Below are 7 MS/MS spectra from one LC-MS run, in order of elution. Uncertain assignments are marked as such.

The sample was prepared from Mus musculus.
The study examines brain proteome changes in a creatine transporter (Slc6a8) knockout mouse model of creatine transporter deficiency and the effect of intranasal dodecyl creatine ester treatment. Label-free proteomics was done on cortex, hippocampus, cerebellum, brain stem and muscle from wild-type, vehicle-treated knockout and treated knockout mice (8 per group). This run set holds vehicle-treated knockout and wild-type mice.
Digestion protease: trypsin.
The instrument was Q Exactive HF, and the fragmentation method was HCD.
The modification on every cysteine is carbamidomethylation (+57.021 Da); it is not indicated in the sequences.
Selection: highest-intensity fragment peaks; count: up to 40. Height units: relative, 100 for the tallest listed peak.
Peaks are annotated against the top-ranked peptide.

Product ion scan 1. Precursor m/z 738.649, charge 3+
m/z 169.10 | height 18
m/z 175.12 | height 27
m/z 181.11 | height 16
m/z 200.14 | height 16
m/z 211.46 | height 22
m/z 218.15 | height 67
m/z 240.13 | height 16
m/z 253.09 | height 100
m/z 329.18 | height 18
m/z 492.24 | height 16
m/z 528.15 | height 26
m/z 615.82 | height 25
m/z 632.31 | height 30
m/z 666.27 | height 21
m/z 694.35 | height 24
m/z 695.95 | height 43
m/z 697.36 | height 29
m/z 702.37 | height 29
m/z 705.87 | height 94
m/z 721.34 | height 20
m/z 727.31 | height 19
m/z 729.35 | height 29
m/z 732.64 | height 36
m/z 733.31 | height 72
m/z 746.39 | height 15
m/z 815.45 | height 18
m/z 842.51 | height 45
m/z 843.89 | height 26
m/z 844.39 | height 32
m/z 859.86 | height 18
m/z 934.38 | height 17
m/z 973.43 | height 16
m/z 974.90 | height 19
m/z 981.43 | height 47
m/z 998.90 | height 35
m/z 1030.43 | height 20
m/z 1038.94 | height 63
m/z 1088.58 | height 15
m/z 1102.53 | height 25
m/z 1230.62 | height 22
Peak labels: 218.15 -> y(2), 843.89 -> y(13)²⁺, 981.43 -> y(15)²⁺, 1038.94 -> y(16)²⁺, 253.09 -> b(2), 528.15 -> b(4), 934.38 -> b(14)²⁺, 998.90 -> b(15)²⁺, 200.14 -> y(2)-H2O, 329.18 -> y(3)-H2O, 1030.43 -> y(16)-NH3²⁺, 732.64 -> p-H2O³⁺, 844.39 -> y(13)²⁺ iso1
First choice: HDCDLLREQYEEEQEAK with a sodium ion in place of a proton (+21.982 Da); the site is not settled
Match probability: 40%

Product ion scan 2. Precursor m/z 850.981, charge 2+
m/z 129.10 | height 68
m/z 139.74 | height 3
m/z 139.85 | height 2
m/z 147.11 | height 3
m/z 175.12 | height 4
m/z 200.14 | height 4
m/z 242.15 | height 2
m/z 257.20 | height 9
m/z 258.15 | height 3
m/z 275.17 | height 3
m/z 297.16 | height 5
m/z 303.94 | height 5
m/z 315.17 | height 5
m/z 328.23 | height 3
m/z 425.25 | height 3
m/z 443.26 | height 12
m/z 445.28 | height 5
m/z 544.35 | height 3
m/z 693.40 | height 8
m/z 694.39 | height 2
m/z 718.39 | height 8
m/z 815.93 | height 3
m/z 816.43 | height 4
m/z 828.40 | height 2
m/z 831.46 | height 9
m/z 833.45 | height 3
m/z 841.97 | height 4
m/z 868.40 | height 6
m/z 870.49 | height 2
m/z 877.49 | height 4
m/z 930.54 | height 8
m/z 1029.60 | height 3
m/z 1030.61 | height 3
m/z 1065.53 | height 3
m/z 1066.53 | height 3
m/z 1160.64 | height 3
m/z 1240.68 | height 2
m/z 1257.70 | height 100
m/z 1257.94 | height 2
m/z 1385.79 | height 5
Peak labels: 175.12 -> y(1), 718.39 -> y(7), 831.46 -> y(8), 930.54 -> y(9), 1029.60 -> y(10), 1160.64 -> y(11), 1257.70 -> y(12), 1385.79 -> y(13), 693.40 -> y(13)²⁺, 315.17 -> b(3), 443.26 -> b(4), 1240.68 -> y(12)-NH3, 297.16 -> b(3)-H2O, 425.25 -> b(4)-H2O, 841.97 -> p-NH3²⁺, 200.14 -> internal-AK, 242.15 -> internal-LQ, 257.20 -> internal-KK, 258.15 -> internal-LGS, 328.23 -> internal-AKK, 1030.61 -> y(10) iso1
First choice: DAKKPMVVLGSSALQR at M+1
Match probability: 99%
Modified residues: none | Calculated mass: 1698.9451 Da | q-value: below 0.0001 | Species: Mus musculus | Residues whose order the peaks leave open: D1-K3, G10-Q15

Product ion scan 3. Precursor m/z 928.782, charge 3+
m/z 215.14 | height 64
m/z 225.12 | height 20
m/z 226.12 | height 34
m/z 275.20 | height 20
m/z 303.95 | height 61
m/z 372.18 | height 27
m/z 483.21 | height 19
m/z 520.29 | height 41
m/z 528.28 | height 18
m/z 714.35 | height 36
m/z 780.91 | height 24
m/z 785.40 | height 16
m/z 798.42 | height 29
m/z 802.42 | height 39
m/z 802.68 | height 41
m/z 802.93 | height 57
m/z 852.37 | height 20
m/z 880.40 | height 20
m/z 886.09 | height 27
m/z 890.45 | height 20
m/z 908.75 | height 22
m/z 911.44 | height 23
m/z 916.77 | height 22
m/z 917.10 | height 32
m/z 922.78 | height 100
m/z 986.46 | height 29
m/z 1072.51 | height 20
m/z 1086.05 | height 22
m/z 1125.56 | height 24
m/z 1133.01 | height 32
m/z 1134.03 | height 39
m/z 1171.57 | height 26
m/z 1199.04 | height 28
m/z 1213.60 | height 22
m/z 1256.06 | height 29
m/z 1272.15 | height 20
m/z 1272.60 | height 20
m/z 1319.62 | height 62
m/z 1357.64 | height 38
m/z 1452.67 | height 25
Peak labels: 275.20 -> y(2), 520.29 -> y(4), 1171.57 -> y(10), 714.35 -> y(14)²⁺, 372.18 -> b(3), 986.46 -> b(8), 1357.64 -> b(11), 1133.01 -> b(21)²⁺, 1319.62 -> b(24)²⁺, 1134.03 -> y(21)-NH3²⁺, 225.12 -> b(2)-H2O, 483.21 -> b(4)-H2O, 215.14 -> a(2), 922.78 -> p-H2O³⁺, 528.28 -> internal-ERLE
First choice: ELEEISERLEEAGGATSAQIEMNKK with a sodium ion in place of a proton (+21.982 Da) (unlocalised)
Match probability: 40%

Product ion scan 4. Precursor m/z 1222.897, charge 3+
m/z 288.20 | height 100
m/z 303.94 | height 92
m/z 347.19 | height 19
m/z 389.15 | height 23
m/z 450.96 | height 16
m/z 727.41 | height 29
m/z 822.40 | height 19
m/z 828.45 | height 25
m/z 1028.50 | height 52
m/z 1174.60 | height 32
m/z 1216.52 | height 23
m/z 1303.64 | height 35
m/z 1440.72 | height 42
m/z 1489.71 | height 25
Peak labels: 288.20 -> y(2), 727.41 -> y(6), 828.45 -> y(7), 1174.60 -> y(11), 1303.64 -> y(12), 389.15 -> b(3)
First choice: CEVTYKDKFDSCSFDLEVHESTGTTPNIDIR at M+3
Match probability: 60%

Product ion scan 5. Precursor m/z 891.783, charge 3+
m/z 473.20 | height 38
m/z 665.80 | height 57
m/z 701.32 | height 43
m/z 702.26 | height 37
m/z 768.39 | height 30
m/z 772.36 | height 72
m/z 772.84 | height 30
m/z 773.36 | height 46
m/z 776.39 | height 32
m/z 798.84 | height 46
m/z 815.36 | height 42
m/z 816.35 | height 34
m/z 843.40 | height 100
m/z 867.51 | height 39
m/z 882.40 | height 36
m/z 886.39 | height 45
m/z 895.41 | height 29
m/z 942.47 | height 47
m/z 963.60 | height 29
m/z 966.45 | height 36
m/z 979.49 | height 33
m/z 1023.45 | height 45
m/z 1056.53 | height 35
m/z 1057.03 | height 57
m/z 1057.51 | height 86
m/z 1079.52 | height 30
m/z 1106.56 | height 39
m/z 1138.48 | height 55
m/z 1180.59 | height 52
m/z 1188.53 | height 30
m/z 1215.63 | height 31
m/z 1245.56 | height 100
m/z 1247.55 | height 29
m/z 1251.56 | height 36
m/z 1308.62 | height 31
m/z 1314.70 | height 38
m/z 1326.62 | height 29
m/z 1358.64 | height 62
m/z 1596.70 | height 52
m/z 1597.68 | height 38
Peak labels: 701.32 -> y(5), 772.36 -> y(6), 843.40 -> y(7), 942.47 -> y(8), 1057.51 -> y(9), 1188.53 -> y(10), 1245.56 -> y(11), 1358.64 -> y(12), 776.39 -> b(8), 1215.63 -> b(12), 1314.70 -> b(13)
First choice: TAIQAAGYPDKVVIGMDVAASEFYR at M+1
Match probability: 90%
Modified residues: none | Calculated mass: 2671.3316 Da | Residues whose order the peaks leave open: T1-Y8, P9-V12, S21-R25

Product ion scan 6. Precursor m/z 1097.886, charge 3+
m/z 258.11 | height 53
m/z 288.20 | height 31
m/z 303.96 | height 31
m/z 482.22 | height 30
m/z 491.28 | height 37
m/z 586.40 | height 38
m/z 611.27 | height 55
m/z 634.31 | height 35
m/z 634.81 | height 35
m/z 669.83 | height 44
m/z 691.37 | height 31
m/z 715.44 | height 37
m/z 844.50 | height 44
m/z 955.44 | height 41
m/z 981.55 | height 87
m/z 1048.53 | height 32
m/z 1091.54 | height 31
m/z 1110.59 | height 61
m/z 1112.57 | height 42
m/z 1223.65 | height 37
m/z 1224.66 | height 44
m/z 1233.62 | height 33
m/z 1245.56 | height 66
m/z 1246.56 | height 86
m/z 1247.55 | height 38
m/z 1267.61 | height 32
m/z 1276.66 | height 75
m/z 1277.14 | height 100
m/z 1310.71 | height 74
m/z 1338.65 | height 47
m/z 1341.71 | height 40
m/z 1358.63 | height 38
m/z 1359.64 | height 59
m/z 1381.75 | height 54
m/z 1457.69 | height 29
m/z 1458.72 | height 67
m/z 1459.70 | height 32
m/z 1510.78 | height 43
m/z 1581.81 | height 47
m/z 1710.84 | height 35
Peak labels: 288.20 -> y(2), 586.40 -> y(5), 715.44 -> y(6), 844.50 -> y(7), 981.55 -> y(8), 491.28 -> y(8)²⁺, 1110.59 -> y(9), 1310.71 -> y(11), 1381.75 -> y(12), 691.37 -> y(12)²⁺, 1510.78 -> y(13), 1581.81 -> y(14), 1710.84 -> b(15), 1091.54 -> b(20)²⁺
First choice: QID(-18.01)QEKSELQASLEEAEASLEHEEGKILR
Match probability: 15%
Also possible: QIDQEKSELQAS(-18.01)LEEAEASLEHEEGKILR (10%); QIDQEKS(-18.01)ELQASLEEAEASLEHEEGKILR (10%)
These differ only in where the modification sits.

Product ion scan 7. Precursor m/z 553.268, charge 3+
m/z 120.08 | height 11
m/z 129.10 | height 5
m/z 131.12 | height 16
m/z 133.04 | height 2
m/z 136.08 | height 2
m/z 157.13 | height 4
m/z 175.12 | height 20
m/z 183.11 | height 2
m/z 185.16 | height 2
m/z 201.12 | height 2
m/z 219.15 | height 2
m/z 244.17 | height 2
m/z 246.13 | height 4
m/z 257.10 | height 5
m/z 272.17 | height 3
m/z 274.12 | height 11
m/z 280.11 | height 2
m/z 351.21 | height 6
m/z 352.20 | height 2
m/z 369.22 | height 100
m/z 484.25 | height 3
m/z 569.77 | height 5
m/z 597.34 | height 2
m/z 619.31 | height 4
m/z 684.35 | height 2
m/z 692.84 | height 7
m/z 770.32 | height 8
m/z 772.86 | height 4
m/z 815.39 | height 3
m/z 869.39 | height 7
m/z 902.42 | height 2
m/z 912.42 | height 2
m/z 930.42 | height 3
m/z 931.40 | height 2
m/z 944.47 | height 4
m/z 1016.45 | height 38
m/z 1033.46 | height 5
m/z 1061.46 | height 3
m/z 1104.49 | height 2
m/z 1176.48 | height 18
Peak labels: none
First choice: no reliable match